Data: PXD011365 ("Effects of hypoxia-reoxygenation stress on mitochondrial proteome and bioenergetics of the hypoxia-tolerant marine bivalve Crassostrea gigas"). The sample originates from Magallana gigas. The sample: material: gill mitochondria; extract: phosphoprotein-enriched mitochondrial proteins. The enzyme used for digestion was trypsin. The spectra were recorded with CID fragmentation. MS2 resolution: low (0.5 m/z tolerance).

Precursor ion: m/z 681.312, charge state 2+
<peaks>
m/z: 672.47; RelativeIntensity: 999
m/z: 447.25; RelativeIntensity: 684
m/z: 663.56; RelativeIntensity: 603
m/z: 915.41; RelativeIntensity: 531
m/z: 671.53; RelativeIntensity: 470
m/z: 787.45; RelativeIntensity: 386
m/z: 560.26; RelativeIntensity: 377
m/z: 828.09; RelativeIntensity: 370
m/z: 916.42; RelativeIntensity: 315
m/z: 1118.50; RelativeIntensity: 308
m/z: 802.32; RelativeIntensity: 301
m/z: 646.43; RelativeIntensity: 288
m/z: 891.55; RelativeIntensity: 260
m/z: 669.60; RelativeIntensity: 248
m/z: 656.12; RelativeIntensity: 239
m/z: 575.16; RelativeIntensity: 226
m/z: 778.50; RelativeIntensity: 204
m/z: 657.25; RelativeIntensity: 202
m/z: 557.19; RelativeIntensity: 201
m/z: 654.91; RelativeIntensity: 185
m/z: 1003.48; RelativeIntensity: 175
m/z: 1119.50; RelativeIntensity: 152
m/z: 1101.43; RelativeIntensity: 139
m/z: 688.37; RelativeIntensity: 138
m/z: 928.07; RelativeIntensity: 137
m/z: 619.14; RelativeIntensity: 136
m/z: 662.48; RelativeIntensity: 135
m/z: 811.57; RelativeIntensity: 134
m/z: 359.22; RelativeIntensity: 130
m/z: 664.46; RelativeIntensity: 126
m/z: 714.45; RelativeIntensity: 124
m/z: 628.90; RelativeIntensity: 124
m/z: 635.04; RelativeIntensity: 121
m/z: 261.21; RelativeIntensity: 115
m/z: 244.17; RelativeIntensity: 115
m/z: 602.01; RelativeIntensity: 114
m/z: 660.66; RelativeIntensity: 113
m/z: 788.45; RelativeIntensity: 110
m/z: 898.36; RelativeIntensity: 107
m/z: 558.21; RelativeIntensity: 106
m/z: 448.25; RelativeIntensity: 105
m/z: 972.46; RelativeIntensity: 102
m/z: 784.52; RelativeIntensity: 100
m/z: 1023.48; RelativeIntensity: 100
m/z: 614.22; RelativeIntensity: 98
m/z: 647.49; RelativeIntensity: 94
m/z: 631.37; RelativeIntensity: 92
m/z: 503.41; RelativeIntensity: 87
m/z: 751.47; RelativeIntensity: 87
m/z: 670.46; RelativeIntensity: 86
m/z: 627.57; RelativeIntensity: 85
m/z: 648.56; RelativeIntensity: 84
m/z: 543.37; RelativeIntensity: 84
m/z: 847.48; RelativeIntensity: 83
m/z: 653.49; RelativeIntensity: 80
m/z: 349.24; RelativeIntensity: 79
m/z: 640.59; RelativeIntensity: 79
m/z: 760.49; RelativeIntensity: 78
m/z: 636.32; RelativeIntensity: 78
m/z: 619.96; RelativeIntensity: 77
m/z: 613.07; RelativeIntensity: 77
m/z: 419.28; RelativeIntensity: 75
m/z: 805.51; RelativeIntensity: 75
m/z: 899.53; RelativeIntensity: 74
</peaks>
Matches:
1) [Carbamidomethyl]-GEDSEVQIGENK: likely, 70%
Ion assignments: 261.21 y2 | 447.25 y4 | 560.26 y5 | 688.37 y6 | 787.45 y7 | 916.42 y8 | 1003.48 y9 | 1118.50 y10 | 359.22 b3 | 575.16 b5 | 802.32 b7 | 915.41 b8 | 972.46 b9 | 1101.43 b10 | 557.19 b5-18 | 898.36 b8-17 | 244.17 b2 or y2-17 | 672.47 p-18^2 | 448.25 y4 13C | 788.45 y7 13C | 899.53 b8-17 13C | 1119.50 y10 13C